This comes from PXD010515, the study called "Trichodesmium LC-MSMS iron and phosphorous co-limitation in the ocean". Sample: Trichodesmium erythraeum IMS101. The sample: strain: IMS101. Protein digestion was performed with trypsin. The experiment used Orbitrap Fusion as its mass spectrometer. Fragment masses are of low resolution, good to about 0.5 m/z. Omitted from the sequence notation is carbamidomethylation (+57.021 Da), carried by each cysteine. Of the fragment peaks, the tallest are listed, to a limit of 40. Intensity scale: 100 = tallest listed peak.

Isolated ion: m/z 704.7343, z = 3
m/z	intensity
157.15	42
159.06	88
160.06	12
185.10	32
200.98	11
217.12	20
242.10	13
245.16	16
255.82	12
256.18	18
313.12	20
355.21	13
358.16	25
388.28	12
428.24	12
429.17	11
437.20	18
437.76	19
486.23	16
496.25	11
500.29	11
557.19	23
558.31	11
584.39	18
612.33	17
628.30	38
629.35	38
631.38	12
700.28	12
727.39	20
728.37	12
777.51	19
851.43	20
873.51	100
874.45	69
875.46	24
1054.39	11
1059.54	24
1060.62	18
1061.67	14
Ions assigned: 157.15 (a2), 159.06 (Imm-W), 185.10 (b2), 256.18 (b3), 388.28 (y4), 437.20 (y8++), 612.33 (b7), 629.35 (y6), 851.43 (b10-H2O), 873.51 (y8), 874.45 (y8 M+1), 1059.54 (y9), 1060.62 (y9 M+1)
Sequence: AIALGADLSGLAWPFLQAAVK 90%
Modifications: none | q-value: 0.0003 | Source protein: Isopentenyl-diphosphate delta-isomerase (fni, Q115F6) | Organism: Trichodesmium erythraeum | Precursor neutral mass: 2111.181 Da | Order taken from the database: A1-I2, L4-D7, L8-A12, P14-F15, L16-Q17, A18-K21